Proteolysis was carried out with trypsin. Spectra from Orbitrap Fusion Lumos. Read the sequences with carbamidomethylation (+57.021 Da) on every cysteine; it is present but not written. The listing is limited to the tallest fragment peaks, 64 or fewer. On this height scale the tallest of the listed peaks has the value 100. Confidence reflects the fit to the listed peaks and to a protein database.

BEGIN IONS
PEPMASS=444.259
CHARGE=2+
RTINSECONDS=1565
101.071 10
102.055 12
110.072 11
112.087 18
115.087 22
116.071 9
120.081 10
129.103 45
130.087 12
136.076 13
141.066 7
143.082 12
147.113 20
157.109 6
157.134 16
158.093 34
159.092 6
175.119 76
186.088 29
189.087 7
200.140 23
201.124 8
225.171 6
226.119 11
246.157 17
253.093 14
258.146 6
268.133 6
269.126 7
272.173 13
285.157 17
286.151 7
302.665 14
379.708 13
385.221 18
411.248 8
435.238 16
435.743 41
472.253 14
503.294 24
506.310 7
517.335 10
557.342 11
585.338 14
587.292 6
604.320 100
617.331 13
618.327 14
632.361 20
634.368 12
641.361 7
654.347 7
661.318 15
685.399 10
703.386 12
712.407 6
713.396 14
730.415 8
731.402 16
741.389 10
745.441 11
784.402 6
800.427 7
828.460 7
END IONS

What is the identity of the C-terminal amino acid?
That is arginine (R).

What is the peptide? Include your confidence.
RLN[Deamidated]SIQR (confident)

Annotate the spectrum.
* 101.071 = immonium Q
* 112.087 = immonium R-NH3
* 157.109 = y1-H2O
* 158.093 = y1-NH3
* 175.119 = y1
* 286.151 = y2-NH3
* 385.221 = b3
* 435.743 = parent-NH3++
* 472.253 = b4
* 503.294 = y4
* 557.342 = a5
* 585.338 = b5
* 618.327 = y5
* 685.399 = a6
* 713.396 = b6
* 731.402 = y6

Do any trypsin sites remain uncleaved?
Yes; the enzyme missed 1, after R1.

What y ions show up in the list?
y1, y4, y5 and y6.